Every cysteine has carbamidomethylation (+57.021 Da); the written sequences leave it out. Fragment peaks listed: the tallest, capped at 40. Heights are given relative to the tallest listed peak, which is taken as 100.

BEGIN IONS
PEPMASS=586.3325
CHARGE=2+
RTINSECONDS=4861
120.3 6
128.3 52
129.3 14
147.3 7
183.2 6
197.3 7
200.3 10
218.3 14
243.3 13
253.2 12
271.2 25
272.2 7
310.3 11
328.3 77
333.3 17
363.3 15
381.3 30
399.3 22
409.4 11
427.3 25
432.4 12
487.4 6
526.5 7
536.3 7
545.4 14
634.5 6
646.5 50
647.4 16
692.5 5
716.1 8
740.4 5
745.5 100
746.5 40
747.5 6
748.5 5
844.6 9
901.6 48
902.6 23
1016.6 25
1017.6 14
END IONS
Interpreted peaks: y_1 +K at 147.3, y_2 +A at 218.3, y_3 +D at 333.3, y_4 +V at 432.4, y_5 +L at 545.4, y_6 +T at 646.5, y_7 +V at 745.5, y_8 +V at 844.6, y_9 +G at 901.6, y_10 +D at 1016.6, b_2 +(ac)-LD at 271.2, b_3 +G at 328.3, b_4 +V at 427.3, b_5 +V at 526.5, b_7 +TL at 740.4, y_2-H2O at 200.3, b_2-H2O at 253.2, b_3-H2O at 310.3, b_4-H2O at 409.4, a_1 at 128.3, a_2 at 243.3, a_4 at 399.3, y_6 M+1 at 647.4, y_7 M+1 at 746.5, y_9 M+1 at 902.6, y_10 M+1 at 1017.6
Candidate: (ac)-LDGVVTLVDAK
Confidence in the match: medium

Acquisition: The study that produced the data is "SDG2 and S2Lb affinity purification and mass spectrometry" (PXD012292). Origin (species): Arabidopsis thaliana. Conditions of this sample: material: seedlings; time: 10 days old. The digesting enzyme was trypsin. Instrument: Orbitrap Fusion. Fragment masses are of low resolution, good to about 0.5 m/z.